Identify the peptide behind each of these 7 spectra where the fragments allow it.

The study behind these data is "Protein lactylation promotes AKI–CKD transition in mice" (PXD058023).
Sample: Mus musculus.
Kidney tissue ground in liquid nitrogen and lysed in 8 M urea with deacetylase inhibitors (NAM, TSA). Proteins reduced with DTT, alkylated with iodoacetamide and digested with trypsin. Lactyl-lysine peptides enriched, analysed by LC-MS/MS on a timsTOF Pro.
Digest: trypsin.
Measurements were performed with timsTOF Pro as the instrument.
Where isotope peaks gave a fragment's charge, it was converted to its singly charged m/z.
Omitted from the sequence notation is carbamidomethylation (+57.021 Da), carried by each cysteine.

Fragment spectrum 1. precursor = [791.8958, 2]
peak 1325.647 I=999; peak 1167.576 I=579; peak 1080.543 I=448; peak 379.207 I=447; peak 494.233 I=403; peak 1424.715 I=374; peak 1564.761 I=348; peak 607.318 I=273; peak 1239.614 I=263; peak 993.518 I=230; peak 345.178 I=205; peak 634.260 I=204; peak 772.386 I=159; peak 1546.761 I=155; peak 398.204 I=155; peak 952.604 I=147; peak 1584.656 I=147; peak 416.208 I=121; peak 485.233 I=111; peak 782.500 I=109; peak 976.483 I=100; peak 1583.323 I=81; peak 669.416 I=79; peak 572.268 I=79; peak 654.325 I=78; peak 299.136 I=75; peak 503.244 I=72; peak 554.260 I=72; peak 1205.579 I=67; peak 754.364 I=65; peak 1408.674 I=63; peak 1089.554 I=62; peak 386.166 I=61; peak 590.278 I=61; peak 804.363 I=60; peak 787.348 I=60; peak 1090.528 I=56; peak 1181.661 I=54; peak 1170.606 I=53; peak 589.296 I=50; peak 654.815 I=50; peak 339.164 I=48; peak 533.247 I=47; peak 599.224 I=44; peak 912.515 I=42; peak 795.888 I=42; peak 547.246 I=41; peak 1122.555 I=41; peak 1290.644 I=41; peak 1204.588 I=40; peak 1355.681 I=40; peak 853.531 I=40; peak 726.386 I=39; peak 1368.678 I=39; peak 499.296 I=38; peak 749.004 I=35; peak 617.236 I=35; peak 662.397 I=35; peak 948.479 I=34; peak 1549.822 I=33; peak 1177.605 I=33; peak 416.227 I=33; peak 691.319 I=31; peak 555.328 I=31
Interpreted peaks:
345.178: b4
379.207: y3
398.204: b5-H2O
416.208: b5
485.233: b6-H2O
494.233: y4
503.244: b6
572.268: b7-H2O
590.278: b7
607.318: y5
654.325: y11-H2O^2+
654.815: y11-NH3^2+
772.386: b8-H2O
993.518: y7
1080.543: y8
1089.554: b10
1167.576: y9
1204.588: b11
1325.647: y11
1408.674: b13
1424.715: y12
Best hit: SAVSASSK(lac)WLDGFR - 90%
Chemical formula: C70H107N19O23 | Mass error: -1.1 ppm | Protein's organism: Mus musculus | Measured neutral mass: 1581.777 Da

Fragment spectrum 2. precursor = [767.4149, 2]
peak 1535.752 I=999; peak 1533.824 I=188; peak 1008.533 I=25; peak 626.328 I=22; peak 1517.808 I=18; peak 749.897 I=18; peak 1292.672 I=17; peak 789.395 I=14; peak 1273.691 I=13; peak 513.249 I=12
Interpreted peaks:
1008.533: y8
1292.672: y11
1533.824: precursor
Best hit: LQGQVDK(hib)QYAGLK - 25%; LQGQVDKQYAGLK(hib) - 15%
Measured neutral mass: 1532.815 Da

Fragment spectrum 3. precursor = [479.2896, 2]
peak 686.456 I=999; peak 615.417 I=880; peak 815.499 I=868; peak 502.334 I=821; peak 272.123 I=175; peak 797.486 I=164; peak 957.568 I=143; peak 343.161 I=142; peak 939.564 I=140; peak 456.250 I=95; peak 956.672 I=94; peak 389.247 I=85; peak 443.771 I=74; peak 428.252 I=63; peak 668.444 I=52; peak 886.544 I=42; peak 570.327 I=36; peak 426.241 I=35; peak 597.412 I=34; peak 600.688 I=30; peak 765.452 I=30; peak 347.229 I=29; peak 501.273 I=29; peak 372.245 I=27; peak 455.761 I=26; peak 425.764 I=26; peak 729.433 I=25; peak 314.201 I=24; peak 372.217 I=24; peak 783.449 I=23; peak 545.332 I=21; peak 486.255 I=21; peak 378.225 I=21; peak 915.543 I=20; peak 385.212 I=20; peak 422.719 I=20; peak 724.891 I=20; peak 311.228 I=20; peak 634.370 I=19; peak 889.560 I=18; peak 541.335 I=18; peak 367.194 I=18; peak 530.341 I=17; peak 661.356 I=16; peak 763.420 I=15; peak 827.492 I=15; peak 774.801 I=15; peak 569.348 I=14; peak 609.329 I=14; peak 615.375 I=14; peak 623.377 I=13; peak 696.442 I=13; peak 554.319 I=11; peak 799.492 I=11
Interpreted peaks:
272.123: b3
343.161: b4
389.247: y2
428.252: a5
443.771: y7^2+
456.250: b5
502.334: y3
597.412: y4-H2O
615.417: y4
686.456: y5
765.452: b7-H2O
797.486: y6-H2O
815.499: y6
886.544: y7
957.568: precursor
Best hit: AAEAILK(hib)R - 80%; AAEALLK(hib)R - 10%
Measured neutral mass: 956.565 Da

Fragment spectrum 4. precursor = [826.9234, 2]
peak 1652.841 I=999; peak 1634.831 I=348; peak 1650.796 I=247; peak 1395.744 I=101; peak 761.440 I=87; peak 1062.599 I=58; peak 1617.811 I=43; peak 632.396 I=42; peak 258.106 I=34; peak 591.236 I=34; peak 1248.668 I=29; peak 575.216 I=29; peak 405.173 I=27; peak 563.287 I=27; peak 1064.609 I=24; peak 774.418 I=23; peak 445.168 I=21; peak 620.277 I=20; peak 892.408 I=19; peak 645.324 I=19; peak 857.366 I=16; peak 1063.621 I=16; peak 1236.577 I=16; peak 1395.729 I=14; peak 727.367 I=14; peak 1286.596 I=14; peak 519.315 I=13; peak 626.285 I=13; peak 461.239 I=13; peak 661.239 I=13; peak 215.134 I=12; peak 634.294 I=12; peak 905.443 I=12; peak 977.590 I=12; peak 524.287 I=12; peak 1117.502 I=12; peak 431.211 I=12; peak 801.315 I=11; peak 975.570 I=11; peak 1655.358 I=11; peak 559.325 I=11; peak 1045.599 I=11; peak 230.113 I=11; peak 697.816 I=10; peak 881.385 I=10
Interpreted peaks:
230.113: a2
258.106: b2
405.173: b3
445.168: b4-NH3
519.315: y5
591.236: b5
632.396: y6
661.239: b6-NH3
761.440: y7
892.408: b7
975.570: y8
1062.599: y9
1117.502: b9-NH3
1248.668: y11
1395.729: y12
1652.841: precursor
Best hit: QEFGESK(hib)EITSAIK - 90%
Chemical formula: C72H117N17O27 | Mass error: +1.1 ppm | Protein's organism: Mus musculus | Measured neutral mass: 1651.832 Da

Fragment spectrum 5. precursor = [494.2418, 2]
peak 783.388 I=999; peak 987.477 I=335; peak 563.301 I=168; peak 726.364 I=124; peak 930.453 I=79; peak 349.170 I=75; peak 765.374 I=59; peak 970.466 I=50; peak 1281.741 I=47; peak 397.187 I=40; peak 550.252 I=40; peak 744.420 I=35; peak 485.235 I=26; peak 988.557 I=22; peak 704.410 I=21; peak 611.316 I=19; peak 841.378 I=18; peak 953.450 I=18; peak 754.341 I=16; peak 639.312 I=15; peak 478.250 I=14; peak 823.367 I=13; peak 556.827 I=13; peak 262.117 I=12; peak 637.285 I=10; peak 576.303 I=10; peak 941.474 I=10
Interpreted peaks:
397.187: a3
485.235: precursor-H2O^2+
563.301: y4
754.341: b5
823.367: b6-H2O
841.378: b6
987.477: precursor
Best hit: NYFDK(hib)SK - 20%; NFYDK(hib)SK - 15%
Measured neutral mass: 986.469 Da

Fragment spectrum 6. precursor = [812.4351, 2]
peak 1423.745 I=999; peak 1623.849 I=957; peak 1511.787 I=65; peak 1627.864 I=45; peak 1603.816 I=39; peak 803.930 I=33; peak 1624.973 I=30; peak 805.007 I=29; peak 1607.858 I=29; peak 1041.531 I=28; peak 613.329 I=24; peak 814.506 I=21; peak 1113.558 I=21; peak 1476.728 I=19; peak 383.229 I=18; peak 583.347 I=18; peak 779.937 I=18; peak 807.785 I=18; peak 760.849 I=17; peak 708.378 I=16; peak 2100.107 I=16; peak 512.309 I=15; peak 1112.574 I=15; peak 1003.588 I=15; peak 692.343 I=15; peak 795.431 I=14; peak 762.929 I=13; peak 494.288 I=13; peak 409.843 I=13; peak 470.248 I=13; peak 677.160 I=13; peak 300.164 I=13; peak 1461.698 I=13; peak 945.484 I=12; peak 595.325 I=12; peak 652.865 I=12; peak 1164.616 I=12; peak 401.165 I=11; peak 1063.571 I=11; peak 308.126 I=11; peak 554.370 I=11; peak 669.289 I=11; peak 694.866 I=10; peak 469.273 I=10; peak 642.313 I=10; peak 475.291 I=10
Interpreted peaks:
383.229: int PK(hib)A
494.288: b4-H2O
512.309: b4
583.347: b5
595.325: y5-H2O
613.329: y5
694.866: b12-H2O^2+
803.930: precursor-NH3^2+
1041.531: y9
1112.574: b10
1423.745: y12
Best hit: LSPK(hib)AEEVATFFAK - 40%
Measured neutral mass: 1622.856 Da

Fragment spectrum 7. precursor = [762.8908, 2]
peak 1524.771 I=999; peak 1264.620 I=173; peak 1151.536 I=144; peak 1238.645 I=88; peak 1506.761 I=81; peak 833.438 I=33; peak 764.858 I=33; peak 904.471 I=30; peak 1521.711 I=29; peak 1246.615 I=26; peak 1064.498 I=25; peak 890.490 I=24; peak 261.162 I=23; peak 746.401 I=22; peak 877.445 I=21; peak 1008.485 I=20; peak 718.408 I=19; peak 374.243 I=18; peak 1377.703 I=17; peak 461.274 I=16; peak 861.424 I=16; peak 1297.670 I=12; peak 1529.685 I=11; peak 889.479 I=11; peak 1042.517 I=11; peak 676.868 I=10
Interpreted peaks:
261.162: b2
374.243: b3
461.274: b4
718.408: y5
833.438: y6
904.471: y7
1064.498: y8
1151.536: y9
1246.615: y10-H2O
1264.620: y10
1377.703: y11
1524.771: precursor
Best hit: FILSCADDK(hib)TLR - 90%
Chemical formula: C66H109N17O22S | Mass error: +1.1 ppm | Protein's organism: Mus musculus | Measured neutral mass: 1523.767 Da